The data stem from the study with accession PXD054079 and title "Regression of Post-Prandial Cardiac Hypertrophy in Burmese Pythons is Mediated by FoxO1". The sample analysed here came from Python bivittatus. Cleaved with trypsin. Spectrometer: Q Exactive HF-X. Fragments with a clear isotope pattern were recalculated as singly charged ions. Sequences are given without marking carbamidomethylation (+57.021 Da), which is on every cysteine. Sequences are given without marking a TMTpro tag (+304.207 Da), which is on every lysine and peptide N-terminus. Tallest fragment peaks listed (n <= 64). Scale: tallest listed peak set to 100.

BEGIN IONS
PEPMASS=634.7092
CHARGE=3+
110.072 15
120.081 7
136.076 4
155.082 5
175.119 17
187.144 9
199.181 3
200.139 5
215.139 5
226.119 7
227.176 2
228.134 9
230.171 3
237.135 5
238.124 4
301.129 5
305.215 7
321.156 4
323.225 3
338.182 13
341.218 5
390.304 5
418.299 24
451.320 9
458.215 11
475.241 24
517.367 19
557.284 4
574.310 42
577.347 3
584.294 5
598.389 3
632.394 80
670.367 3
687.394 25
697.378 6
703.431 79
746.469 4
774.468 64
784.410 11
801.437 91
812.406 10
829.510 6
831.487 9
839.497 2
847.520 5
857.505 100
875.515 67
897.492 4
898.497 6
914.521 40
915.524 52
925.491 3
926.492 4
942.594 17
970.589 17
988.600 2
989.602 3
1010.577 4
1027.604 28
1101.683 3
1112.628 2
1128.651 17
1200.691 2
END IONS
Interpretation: LVDAATILNIVHYR - 0.99
PTMs: only the fixed ones; Formula: C81[13C]7H145N21[15N]2O23; Intensity explained: 84%; Bonds covered: 13 of 13; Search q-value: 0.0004; Observed mass: 1901.106 Da; Residues the ladder does not order: none
Annotation:
H immonium	110.072
Y immonium	136.076
y1+	175.119
int TI-CO	187.144
int IL-CO	199.181
int LN-CO	200.139
int TI	215.139
int IL	227.176
int LN	228.134
int VH	237.135
y3++	238.124
int HY	301.129
tag ion	305.215
y2-NH3+	321.156
y2+	338.182
int ILN	341.218
a1+	390.304
b1+	418.299
y3-NH3+	458.215
y3+	475.241
b2+	517.367
y4-NH3+	557.284
y4+	574.310
b3+	632.394
y5-NH3+	670.367
y5+	687.394
b4+	703.431
a5+	746.469
b5+	774.468
y6-NH3+	784.410
y6+	801.437
a6+	847.520
b6-H2O+	857.505
b6+	875.515
y7-NH3+	897.492
y7+	914.521
b7-H2O+	970.589
b7+	988.600
b7+ 13C	989.602
y8-NH3+	1010.577
y8+	1027.604
b8+	1101.683
y9+	1128.651